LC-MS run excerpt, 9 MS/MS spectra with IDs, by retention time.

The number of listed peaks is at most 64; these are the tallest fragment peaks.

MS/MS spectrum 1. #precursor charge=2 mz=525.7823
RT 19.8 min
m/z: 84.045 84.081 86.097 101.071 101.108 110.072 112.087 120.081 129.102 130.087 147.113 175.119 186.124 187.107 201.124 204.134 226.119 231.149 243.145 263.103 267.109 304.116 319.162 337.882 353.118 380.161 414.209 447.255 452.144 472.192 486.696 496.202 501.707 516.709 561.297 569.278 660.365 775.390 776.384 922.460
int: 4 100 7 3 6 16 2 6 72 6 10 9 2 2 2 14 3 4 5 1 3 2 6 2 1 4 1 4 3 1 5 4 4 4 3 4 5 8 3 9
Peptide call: KFDVNKDGK (99%)
Calculated monoisotopic mass: 1049.5506 Da
Share of listed intensity explained: 72%
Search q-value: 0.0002
Fragment matches: y1 = 147.113, y2 = 204.134, y3 = 319.162, y4 = 447.255, y5 = 561.297, y6 = 660.365, y7 = 775.390, y8 = 922.460, y1-H2O = 129.102, y1-NH3 = 130.087, y2-H2O = 186.124, y2-NH3 = 187.107, a1 = 101.108, imm(K-NH3) = 84.081, imm(F) = 120.081

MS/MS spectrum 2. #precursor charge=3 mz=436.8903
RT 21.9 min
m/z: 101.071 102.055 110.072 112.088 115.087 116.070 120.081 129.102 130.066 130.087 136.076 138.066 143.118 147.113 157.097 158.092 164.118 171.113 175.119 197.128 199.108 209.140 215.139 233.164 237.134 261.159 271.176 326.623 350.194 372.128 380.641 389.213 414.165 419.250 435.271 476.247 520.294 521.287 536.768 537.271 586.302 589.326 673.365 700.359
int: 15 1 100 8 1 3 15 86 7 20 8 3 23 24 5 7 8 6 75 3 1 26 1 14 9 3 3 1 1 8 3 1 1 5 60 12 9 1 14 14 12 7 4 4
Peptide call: HVSDGHRPTFR (90%)
Calculated monoisotopic mass: 1307.6483 Da
Share of listed intensity explained: 47%
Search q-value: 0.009
Fragment matches: y1 = 175.119, y4 = 520.294, y9(2+) = 536.768, y10(2+) = 586.302, b2 = 237.134, y1-NH3 = 158.092, a2 = 209.140, internal-PT-CO = 171.113, internal-PT = 199.108, imm(H) = 110.072, imm(R-NH3) = 112.088, imm(F) = 120.081, y9(2+) M+1 = 537.271

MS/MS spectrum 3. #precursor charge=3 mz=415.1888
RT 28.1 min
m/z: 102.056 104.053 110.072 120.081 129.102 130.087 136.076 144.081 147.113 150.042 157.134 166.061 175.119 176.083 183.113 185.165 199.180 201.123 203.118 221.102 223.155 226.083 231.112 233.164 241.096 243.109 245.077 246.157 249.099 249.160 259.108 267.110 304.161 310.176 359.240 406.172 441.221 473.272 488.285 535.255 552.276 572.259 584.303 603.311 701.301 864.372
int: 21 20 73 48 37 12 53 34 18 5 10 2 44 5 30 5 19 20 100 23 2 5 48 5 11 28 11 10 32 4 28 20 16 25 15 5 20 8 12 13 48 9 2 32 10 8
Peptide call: EHIYEMHER (99%)
Calculated monoisotopic mass: 1242.5452 Da
Share of listed intensity explained: 32%
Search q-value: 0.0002
Fragment matches: y1 = 175.119, y2 = 304.161, y3 = 441.221, y4 = 572.259, y5 = 701.301, y6 = 864.372, b2 = 267.110, b2-H2O = 249.099, a1 = 102.056, imm(M) = 104.053, imm(H) = 110.072, imm(Y) = 136.076

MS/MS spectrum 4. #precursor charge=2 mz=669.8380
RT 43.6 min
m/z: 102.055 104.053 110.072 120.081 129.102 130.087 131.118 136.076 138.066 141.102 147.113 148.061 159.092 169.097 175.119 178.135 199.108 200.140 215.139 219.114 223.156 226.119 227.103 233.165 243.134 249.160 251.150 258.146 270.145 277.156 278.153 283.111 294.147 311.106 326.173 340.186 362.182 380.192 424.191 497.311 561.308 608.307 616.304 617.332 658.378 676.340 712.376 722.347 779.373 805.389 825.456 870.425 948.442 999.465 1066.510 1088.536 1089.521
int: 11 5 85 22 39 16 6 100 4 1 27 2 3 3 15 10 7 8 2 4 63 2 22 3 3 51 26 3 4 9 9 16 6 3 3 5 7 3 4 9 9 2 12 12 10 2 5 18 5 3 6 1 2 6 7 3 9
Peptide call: HIEVENPELMK (99%)
Calculated monoisotopic mass: 1337.6649 Da
Share of listed intensity explained: 45%
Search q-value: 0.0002
Fragment matches: y1 = 147.113, y2 = 278.153, y5 = 617.332, y9 = 1088.536, b2 = 251.150, b3 = 380.192, b5 = 608.307, b6 = 722.347, b8 = 948.442, y1-H2O = 129.102, y1-NH3 = 130.087, b3-H2O = 362.182, a2 = 223.156, internal-PEL = 340.186, imm(E) = 102.055, imm(M) = 104.053, imm(H) = 110.072

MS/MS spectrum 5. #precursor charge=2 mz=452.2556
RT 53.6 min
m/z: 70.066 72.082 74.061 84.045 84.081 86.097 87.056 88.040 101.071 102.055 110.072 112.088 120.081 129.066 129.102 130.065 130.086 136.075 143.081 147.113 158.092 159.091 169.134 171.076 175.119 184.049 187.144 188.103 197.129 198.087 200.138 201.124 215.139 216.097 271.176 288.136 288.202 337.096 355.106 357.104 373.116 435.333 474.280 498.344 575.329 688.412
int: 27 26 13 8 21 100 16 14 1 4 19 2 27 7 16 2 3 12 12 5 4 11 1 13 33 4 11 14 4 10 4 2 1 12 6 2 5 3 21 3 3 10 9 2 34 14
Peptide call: NTITWLR (99%)
Calculated monoisotopic mass: 902.4974 Da
Share of listed intensity explained: 53%
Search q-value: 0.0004
Fragment matches: y1 = 175.119, y2 = 288.202, y3 = 474.280, y4 = 575.329, y5 = 688.412, b2 = 216.097, y1-NH3 = 158.092, y2-NH3 = 271.176, b2-H2O = 198.087, a1 = 87.056, a2 = 188.103, internal-TI-CO = 187.144, internal-TI-H2O = 197.129, internal-TI = 215.139, internal-TW = 288.136, imm(T) = 74.061, imm(L/I) = 86.097, imm(R-NH3) = 112.088, imm(W) = 159.091

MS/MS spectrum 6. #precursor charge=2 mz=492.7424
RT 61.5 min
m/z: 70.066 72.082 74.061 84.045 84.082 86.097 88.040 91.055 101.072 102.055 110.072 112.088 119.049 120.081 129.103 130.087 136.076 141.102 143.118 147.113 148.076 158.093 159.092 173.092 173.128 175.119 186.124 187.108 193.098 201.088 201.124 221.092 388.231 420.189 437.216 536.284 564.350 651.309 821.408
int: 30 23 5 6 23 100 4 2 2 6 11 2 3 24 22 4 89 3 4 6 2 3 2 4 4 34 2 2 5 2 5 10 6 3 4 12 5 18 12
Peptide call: YGIDVFDR (99%)
Calculated monoisotopic mass: 983.4712 Da
Share of listed intensity explained: 68%
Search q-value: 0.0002
Fragment matches: y1 = 175.119, y3 = 437.216, y4 = 536.284, y5 = 651.309, y7 = 821.408, b2 = 221.092, y1-NH3 = 158.093, y3-NH3 = 420.189, a2 = 193.098, imm(V) = 72.082, imm(L/I) = 86.097, imm(D) = 88.040, imm(R-NH3) = 112.088, imm(F) = 120.081, imm(Y) = 136.076

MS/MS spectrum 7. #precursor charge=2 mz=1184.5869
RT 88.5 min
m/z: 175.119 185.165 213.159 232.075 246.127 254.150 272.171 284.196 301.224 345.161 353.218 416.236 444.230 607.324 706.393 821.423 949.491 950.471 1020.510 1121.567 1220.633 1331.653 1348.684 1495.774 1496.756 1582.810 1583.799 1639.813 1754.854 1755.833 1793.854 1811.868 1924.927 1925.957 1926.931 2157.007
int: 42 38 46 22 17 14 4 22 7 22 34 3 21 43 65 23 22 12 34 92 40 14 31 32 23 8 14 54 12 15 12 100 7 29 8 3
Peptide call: VIAC(cam)IGDGSFQVTAQDVSTMIR (99%)
Calculated monoisotopic mass: 2367.1563 Da
Share of listed intensity explained: 82%
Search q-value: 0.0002
Fragment matches: y1 = 175.119, y5 = 607.324, y6 = 706.393, y7 = 821.423, y8 = 949.491, y9 = 1020.510, y10 = 1121.567, y11 = 1220.633, y12 = 1348.684, y13 = 1495.774, y14 = 1582.810, y15 = 1639.813, y16 = 1754.854, y17 = 1811.868, y18 = 1924.927, b2 = 213.159, b3 = 284.196, b4 = 444.230, y17-H2O = 1793.854, b13-NH3 = 1331.653, a2 = 185.165, a4 = 416.236, internal-AC(cam) = 232.075, internal-IAC(cam) = 345.161

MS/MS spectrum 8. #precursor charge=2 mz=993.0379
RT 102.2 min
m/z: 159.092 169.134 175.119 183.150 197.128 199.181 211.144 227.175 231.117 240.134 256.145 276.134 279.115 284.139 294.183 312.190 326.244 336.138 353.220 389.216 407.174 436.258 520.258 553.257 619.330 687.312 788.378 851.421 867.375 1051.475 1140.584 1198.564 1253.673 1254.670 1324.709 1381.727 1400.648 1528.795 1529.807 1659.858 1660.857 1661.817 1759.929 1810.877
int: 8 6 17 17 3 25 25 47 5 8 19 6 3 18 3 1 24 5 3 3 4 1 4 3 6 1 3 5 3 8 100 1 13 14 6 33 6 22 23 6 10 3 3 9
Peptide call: IIVMFGALPAALTYYWR (99%)
Calculated monoisotopic mass: 1984.0645 Da
Share of listed intensity explained: 77%
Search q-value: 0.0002
Fragment matches: y1 = 175.119, y5 = 788.378, y9 = 1140.584, y10 = 1253.673, y11 = 1324.709, y12 = 1381.727, y13 = 1528.795, b2 = 227.175, b3 = 326.244, a2 = 199.181, internal-LP-CO = 183.150, internal-LP = 211.144, internal-VM = 231.117, internal-PAA = 240.134, internal-FGA = 276.134, internal-MF = 279.115, internal-MFG = 336.138, internal-ALPA = 353.220, internal-FGAL = 389.216, internal-MFGA = 407.174, imm(W) = 159.092, y10 M+1 = 1254.670, y13 M+1 = 1529.807

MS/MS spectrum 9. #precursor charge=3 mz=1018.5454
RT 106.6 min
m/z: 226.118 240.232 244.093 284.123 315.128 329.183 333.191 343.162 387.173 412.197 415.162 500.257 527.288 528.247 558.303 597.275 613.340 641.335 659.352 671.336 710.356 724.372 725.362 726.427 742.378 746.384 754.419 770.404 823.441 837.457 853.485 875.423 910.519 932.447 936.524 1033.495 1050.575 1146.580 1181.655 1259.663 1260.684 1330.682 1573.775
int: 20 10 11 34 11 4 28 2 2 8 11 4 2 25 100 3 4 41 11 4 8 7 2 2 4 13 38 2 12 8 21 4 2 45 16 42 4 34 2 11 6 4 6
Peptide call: TVPADMLLLVGSAIVNEAILTGESTPQWK (90%)
Calculated monoisotopic mass: 3052.6155 Da
Share of listed intensity explained: 80%
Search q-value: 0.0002
Fragment matches: y2 = 333.191, y4 = 558.303, y5 = 659.352, y6 = 746.384, y7 = 875.423, y8 = 932.447, y9 = 1033.495, y10 = 1146.580, y11 = 1259.663, y14 = 1573.775, y5-H2O = 641.335, b6-H2O = 597.275, b7-H2O = 710.356, b8-H2O = 823.441, b9-H2O = 936.524, internal-PQ = 226.118, internal-NE = 244.093, internal-PAD = 284.123, internal-NEA = 315.128, internal-GSAI = 329.183, internal-VNE = 343.162, internal-PQW = 412.197, internal-PADM = 415.162, internal-PADML = 528.247

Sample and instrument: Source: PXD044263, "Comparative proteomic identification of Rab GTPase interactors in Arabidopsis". Sample from Arabidopsis thaliana. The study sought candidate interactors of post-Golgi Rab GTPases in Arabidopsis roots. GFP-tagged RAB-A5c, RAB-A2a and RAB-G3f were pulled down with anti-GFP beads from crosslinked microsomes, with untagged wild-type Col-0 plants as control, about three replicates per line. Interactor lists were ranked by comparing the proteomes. Experimental condition: strain: Col-0; material: roots; treatment: naphthyl acetic acid; dose: 5 µM; time: 3 days after treatment (17 days growth); medium: 0.3x Murashige and Skoog, 1% sucrose, liquid; extract: anti-GFP co-immunoprecipitation of crosslinked microsomes. Cleaved with trypsin. Instrument of acquisition: Q Exactive.